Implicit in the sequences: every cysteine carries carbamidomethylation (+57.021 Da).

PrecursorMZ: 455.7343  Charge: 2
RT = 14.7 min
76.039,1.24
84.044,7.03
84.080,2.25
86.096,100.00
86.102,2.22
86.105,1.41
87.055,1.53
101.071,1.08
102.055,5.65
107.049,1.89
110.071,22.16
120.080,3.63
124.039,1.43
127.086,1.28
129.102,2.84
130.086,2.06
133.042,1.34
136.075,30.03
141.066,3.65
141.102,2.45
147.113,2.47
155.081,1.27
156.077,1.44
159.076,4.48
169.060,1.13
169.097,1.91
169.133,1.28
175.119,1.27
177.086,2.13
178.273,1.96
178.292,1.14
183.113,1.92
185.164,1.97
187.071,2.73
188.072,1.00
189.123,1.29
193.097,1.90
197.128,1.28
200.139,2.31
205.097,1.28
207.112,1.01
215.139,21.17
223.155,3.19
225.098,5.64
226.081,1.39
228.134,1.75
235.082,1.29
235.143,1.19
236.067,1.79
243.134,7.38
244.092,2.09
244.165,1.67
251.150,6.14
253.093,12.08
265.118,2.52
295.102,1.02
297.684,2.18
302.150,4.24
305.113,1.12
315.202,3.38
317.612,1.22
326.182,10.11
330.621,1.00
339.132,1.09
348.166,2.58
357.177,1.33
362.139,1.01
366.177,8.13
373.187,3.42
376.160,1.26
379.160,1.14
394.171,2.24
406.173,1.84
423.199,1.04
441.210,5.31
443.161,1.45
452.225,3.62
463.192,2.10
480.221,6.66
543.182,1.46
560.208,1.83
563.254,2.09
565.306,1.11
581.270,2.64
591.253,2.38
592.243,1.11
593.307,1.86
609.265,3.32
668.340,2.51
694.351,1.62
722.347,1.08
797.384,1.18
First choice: IENIDHLG
Confidence: probable
Mass error: -1.7 ppm
Share of listed intensity explained: 61%
Cleavages seen: 7 of 7
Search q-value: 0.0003
Taxon: Homo sapiens
Neutral mass: 909.454 Da
Assignments: 76.039 y_1, 189.123 y_2, 326.182 y_3, 441.210 y_4, 668.340 y_6, 797.384 y_7, 243.134 b_2, 357.177 b_3, 722.347 b_6, 423.199 y_4-18, 215.139 a_2, 694.351 a_6, 200.139 int(NI-28), 223.155 int(HL-28), 225.098 int(DH-28), 226.081 int(EN-18), 228.134 int(NI), 244.092 int(EN), 251.150 int(HL), 253.093 int(DH), 366.177 int(IDH), 480.221 int(NIDH), 84.044 imm E-18, 86.096 imm L/I, 87.055 imm N, 102.055 imm E, 110.071 imm H

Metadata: Origin (species): Homo sapiens. The study asks how leader and follower cell subpopulations, isolated from a collectively invading cancer cell population by image-guided selection (SaGA), communicate during cooperative invasion. Conditioned media from the two subpopulations were compared by label-free proteomics to define differences in their secreted proteins. Sample conditions: material: conditioned medium; strain: follower subpopulation. Enzyme: trypsin. Spectra from Thermo Orbitrap Fusion Lumos Tribrid, fragmentation method HCD.